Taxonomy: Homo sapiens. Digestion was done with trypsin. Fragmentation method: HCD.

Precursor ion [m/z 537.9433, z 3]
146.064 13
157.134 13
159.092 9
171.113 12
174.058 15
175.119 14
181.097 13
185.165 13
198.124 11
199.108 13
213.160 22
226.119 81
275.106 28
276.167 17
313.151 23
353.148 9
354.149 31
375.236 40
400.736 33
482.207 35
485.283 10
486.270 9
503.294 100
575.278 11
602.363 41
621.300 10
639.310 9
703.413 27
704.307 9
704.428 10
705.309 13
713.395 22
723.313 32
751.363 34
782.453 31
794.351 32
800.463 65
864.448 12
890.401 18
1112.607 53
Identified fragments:
175.12  y1 +R
276.17  y2 +T
375.24  y3 +V
503.29  y4 +Q
602.36  y5 +V
703.41  y6 +T
800.46  y7 +P
400.74  y7^2
1112.61  y11
174.06  b1 +(+42.01)-M
275.11  b2 +T
485.28  y4-18
486.27  y4-17
782.45  y7-18
354.15  b3-18
482.21  b4-18
723.31  b7-18
794.35  b8-18
146.06  a1
171.11  int. TP-28
181.10  int. TP-18
198.12  int. PQ-28
199.11  int. TP
226.12  int. PQ
313.15  int. QPS
Suggested sequence: (+42.01)-MTPQPSGAPTVQVTR
Probability: 99%
Modifications: acetylation on the N-terminus; Theoretical neutral mass: 1610.8086 Da; Share of listed intensity explained: 79%; Bond coverage: 10 of 14; Protein: Neurogenin-3 (NEUROG3, Q9Y4Z2); Residues: 1-15; Protein's organism: Homo sapiens; Precursor neutral mass: 1610.808 Da; Residues whose order the peaks leave open: P3-Q4, P5-A8